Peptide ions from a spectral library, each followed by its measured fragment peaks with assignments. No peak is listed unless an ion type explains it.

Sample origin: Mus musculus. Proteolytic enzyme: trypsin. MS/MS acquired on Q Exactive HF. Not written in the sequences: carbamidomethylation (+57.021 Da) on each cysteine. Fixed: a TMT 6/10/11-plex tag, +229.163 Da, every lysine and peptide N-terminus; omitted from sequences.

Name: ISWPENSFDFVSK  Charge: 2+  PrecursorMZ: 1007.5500
120.081 [197] Imm-F | 227.103 [66] PE internal | 230.170 [999] whole tag | 315.260 [224] a1 | 341.146 [54] PEN internal
343.255 [297] b1 | 376.276 [278] y1 | 402.292 [52] a2 | 412.276 [72] b2-H2O | 428.178 [27] PENS internal
430.287 [351] b2 | 463.308 [164] y2 | 562.377 [57] y3 | 588.372 [154] a3 | 598.356 [49] b3-H2O
616.367 [90] b3 | 690.275 [39] PENSFD internal | 709.446 [127] y4 | 824.470 [58] y5 | 842.464 [29] b5
1305.632 [31] b9 | 1398.713 [48] y10
Estimated probability: 90%

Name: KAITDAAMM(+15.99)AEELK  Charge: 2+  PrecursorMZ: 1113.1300
230.170 [999] whole tag | 376.276 [636] y1 | 489.360 [307] y2 | 559.434 [160] a1 | 565.352 [111] b7^2
587.429 [489] b1 | 618.403 [190] y3 | 630.472 [86] a2 | 630.873 [72] b8^2 | 658.466 [290] b2
743.556 [79] a3 | 747.447 [98] y4 | 771.552 [192] b3 | 818.483 [148] y5 | 872.598 [65] b4
901.522 [155] y6-CH4SO | 959.632 [45] a5 | 987.625 [619] b5 | 1032.560 [86] y7-CH4SO | 1058.663 [157] b6
1081.130 [688] precursor-CH4SO^2 | 1101.709 [38] a7 | 1103.599 [73] y8-CH4SO | 1129.701 [193] b7 | 1174.636 [177] y9-CH4SO
1260.743 [117] b8 | 1289.663 [48] y10-CH4SO | 1343.777 [71] b9-CH4SO | 1390.712 [87] y11-CH4SO | 1414.813 [48] b10-CH4SO
1543.851 [59] b11-CH4SO | 1574.833 [77] y13-CH4SO | 1672.900 [63] b12-CH4SO
Estimated probability: 99%

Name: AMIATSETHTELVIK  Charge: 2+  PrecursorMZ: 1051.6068
102.056 [36] Imm-E | 110.072 [307] Imm-H | 230.170 [999] whole tag | 239.114 [84] TH internal | 273.213 [195] a1
301.208 [504] b1 | 344.181 [36] TEL internal | 368.157 [37] ETH internal | 376.276 [626] y1 | 404.253 [174] a2
432.249 [725] b2 | 481.241 [35] HTEL internal | 489.361 [338] y2 | 517.337 [150] a3 | 545.333 [423] b3
586.302 [53] b9^2 | 588.428 [194] y3 | 616.370 [320] b4 | 627.824 [85] b10-H2O^2 | 636.826 [70] b10^2
692.344 [118] b11-H2O^2 | 701.349 [113] b11^2 | 701.513 [150] y4 | 717.419 [174] b5 | 757.892 [49] b12^2
786.440 [59] b6-H2O | 804.452 [74] b6 | 830.557 [81] y5 | 915.479 [71] b7-H2O | 931.606 [115] y6
933.494 [186] b7 | 1006.543 [36] a8 | 1016.534 [63] b8-H2O | 1034.540 [202] b8 | 1068.664 [67] y7
1171.604 [44] b9 | 1272.651 [35] b10 | 1401.693 [55] b11 | 1402.694 [59] b11 iso1 | 1514.782 [37] b12
1515.780 [40] b12 iso1
Estimated probability: 99%

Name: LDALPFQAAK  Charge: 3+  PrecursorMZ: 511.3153
101.072 [99] Imm-Q | 120.081 [116] Imm-F | 217.134 [267] PF-CO internal | 230.171 [320] whole tag | 245.129 [107] PF internal
276.135 [40] FQ internal | 315.259 [46] a1 | 343.255 [87] b1 | 373.188 [81] PFQ internal | 376.276 [431] y1
447.313 [477] y2 | 458.282 [856] b2 | 501.324 [132] a3 | 518.351 [458] y3 | 529.319 [999] b3
614.409 [211] a4 | 628.400 [28] y4-H2O | 629.383 [155] y4-NH3 | 642.404 [908] b4 | 646.410 [111] y4
739.456 [49] b5 | 793.481 [37] y5 | 858.530 [33] a6 | 886.526 [37] b6
Estimated probability: 99%